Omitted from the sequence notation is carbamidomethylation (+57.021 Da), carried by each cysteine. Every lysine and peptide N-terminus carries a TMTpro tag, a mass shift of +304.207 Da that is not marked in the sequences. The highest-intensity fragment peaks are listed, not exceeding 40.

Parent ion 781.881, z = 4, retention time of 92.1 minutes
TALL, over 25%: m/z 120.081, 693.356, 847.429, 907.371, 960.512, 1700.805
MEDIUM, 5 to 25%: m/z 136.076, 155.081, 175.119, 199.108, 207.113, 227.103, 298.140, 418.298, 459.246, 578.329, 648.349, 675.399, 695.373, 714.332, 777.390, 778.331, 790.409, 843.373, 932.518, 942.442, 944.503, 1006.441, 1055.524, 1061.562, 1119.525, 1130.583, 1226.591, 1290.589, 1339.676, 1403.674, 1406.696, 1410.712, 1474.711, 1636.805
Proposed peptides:
1) ICDPGLTSFEPEALGNLVEGM[Oxidation]DFHR (prob. 0.99)
Mods: oxidation on M21; Bond coverage: 17 of 24; Source protein: Calcium/calmodulin-dependent protein kinase type II subunit beta (Camk2b, P08413); Species: Rattus norvegicus; Order not fixed by the main ion series: S8-E10, P11-E12, G15-N16, G20-D22, F23-H24
Matched peaks:
847.429: b5
693.356: b3
1700.805: y15
960.512: b6
120.081: immonium F
907.371: y7
1290.589: y11
1226.591: y11-CH4SO
298.140: internal PEA
1636.805: y15-CH4SO
1006.441: y8
843.373: y7-CH4SO
778.331: y6
942.442: y8-CH4SO
418.298: b1
227.103: internal EP
714.332: y6-CH4SO
1403.674: y12
1474.711: y13
175.119: y1
1130.583: b8-H2O
790.409: b4
459.246: y3
1339.676: y12-CH4SO
932.518: a6
1061.562: b7
1119.525: y9
1055.524: y9-CH4SO
578.329: b2
1410.712: y13-CH4SO
155.081: internal PG
1406.696: b10-H2O
199.108: internal EP-CO

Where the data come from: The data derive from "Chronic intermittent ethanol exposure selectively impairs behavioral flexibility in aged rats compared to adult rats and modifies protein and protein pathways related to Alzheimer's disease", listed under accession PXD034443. Biological source: Rattus norvegicus. Sample conditions: material: hippocampus; time: young adult (8 weeks old at start); tmt mix: ethanol gavage and water gavage rats; fraction: 20. The digestion used trypsin. What were the spectra measured on? Q Exactive HF.